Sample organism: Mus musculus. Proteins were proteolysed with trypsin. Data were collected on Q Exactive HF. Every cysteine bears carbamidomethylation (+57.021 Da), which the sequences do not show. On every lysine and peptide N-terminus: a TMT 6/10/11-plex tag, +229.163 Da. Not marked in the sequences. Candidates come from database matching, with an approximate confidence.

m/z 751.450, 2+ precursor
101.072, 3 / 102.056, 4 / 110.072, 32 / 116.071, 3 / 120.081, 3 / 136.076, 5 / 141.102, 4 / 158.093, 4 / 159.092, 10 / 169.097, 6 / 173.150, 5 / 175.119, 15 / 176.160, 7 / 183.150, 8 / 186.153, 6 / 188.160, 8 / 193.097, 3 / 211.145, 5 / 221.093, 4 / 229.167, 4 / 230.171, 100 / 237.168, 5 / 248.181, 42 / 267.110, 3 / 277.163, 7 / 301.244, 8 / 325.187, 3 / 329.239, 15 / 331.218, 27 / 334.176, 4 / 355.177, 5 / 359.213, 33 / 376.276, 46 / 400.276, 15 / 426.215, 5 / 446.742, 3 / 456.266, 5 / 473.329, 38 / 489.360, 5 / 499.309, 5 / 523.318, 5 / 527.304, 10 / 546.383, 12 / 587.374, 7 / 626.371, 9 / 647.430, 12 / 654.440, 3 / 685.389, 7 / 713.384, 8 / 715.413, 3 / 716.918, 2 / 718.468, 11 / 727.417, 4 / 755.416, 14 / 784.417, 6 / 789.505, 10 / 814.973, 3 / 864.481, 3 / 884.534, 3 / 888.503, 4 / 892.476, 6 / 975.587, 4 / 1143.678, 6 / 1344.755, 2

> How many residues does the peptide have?
Residue count: 10.

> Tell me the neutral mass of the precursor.
1500.885 Da. Working: subtract the proton mass 1.00728 from the m/z, then multiply by 2.

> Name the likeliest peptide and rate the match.
EPAWAATGLK, fairly confident

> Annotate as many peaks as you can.
102.056 imm(E)
159.092 imm(W)
230.171 cleaved tag
331.218 a1
355.177 int PAW
359.213 b1
376.276 y1
426.215 int PAWA
456.266 b2
489.360 y2
499.309 a3
527.304 b3
546.383 y3
647.430 y4
685.389 a4
713.384 b4
718.468 y5
784.417 b5
789.505 y6
975.587 y7
1143.678 y9

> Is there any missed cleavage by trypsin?
None were missed.

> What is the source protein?
Striated muscle-specific serine/threonine-protein kinase (Speg, Q62407), residues 1346 to 1355.

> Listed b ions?
b1, b2, b3, b4 and b5.

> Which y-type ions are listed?
y1, y2, y3, y4, y5, y6, y7 and y9.